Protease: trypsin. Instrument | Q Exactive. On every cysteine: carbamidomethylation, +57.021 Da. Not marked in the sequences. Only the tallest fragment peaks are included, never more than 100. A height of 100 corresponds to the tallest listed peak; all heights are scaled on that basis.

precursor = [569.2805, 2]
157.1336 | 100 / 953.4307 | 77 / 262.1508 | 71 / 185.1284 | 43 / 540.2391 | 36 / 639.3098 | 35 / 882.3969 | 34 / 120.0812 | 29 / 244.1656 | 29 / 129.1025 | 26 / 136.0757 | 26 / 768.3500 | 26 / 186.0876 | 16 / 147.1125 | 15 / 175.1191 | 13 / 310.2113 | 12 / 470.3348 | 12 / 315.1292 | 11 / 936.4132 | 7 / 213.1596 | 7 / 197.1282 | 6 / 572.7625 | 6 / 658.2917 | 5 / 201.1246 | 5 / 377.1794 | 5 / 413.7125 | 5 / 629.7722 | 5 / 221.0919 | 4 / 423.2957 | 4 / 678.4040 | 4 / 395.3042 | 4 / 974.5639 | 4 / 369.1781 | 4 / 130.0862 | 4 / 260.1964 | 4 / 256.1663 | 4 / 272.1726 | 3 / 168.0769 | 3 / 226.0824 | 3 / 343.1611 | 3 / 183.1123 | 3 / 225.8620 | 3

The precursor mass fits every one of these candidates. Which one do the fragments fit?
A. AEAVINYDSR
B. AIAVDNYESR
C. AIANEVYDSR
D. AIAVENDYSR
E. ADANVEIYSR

C
Matches (b and y ions) = 4 for A, 6 for B, 10 for C, 7 for D and 2 for E.

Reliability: 0.99
Peak annotations:
157.1336 → a2
953.4307 → y8
262.1508 → y2
185.1284 → b2
540.2391 → y4
639.3098 → y5
882.3969 → y7
136.0757 → imm. Y
768.3500 → y6
186.0876 → internal AN
175.1191 → y1
315.1292 → internal ANE
936.4132 → y8-17
377.1794 → y3
256.1663 → b3
343.1611 → internal NEV